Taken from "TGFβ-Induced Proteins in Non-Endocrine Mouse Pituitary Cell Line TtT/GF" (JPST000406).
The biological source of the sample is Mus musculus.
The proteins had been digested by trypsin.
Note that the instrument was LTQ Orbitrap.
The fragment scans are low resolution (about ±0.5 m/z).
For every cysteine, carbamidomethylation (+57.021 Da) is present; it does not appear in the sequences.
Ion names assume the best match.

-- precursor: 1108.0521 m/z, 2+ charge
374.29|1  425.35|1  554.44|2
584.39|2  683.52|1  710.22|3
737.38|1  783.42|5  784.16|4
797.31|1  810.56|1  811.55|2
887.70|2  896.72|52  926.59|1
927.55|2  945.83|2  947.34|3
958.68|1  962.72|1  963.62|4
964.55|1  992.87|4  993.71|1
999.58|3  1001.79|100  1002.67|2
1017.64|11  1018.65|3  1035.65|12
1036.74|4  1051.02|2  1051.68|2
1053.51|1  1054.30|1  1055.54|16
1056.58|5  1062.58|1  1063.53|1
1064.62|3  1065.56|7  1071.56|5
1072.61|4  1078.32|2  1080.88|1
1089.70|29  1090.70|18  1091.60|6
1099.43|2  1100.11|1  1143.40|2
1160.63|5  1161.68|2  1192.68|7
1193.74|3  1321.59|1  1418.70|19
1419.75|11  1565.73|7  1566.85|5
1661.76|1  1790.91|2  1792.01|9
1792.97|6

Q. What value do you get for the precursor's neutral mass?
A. 2214.090 Da [(m/z − 1.00728) × 2].

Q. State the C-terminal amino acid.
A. Arginine (R).

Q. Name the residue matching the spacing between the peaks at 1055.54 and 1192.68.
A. Taking the difference yields 137.14, in agreement with histidine (H), residue mass 137.06.

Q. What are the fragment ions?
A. 554.44 is y4+, 783.42 is y12++, 896.72 is y14++, 1001.79 is y16++, 1051.02 is y17++, 1055.54 is y8+, 1056.58 is y8+ isotope, 1160.63 is b10+, 1161.68 is b10+ isotope, 1192.68 is y9+, 1193.74 is y9+ isotope, 1418.70 is y11+, 1419.75 is y11+ isotope, 1565.73 is y12+, 1566.85 is y12+ isotope, 1790.91 is b15+, 1792.01 is y14+, 1792.97 is y14+ isotope

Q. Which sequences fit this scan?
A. NVPLPEFPEHPFQEEHLR
Chance of being right: 99%
Competing matches: none